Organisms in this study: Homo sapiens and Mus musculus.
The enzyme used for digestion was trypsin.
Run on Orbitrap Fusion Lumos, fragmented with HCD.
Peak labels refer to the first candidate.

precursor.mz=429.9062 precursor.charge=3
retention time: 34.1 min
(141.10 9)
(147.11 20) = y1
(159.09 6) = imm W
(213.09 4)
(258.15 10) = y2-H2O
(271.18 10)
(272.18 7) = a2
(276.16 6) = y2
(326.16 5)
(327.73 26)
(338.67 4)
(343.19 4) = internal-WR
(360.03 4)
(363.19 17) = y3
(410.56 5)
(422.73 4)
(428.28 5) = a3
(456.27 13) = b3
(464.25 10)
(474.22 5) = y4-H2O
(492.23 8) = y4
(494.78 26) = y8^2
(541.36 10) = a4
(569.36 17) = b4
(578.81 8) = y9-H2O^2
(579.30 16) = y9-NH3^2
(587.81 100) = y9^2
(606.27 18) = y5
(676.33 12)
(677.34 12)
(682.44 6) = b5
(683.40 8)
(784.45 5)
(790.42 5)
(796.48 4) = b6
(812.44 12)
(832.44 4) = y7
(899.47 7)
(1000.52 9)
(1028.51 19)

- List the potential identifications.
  {"LWRLLNESEK": 0.99}